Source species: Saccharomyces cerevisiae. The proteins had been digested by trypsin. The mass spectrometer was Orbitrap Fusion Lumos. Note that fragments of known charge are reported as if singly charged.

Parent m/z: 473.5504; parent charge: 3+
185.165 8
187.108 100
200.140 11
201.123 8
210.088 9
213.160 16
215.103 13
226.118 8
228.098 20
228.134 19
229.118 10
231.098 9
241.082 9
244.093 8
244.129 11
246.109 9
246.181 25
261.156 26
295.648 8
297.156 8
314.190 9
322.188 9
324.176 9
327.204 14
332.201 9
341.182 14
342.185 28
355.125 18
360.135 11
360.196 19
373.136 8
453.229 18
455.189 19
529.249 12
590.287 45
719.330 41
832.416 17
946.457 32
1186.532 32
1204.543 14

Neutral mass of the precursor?
With 1.00728 as the proton mass, (m/z − 1.00728) × 3 = 1417.629 Da.

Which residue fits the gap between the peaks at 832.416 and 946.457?
Gap of 114.041 observed, consistent with residue mass 114.043 for asparagine (N).

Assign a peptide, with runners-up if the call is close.
DVEENLEHMFR
Reliability: near certain, 99%

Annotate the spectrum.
{"y2": 322.188, "y3": 453.229, "y4": 590.287, "y4++": 295.648, "y5": 719.330, "y6": 832.416, "y7": 946.457, "y9": 1204.543, "b2": 215.103, "y8-H2O++": 529.249, "y9-H2O": 1186.532, "a2": 187.108, "int. NL-CO": 200.140, "int. VE-CO": 201.123, "int. NL": 228.134, "int. VE": 229.118, "int. EN": 244.093, "int. EEN-H2O": 355.125, "int. EEN": 373.136}

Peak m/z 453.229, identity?
m/z 453.229 is y3: the last 3 residues (MFR), charge 1+.

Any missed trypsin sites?
Missed cleavages: none.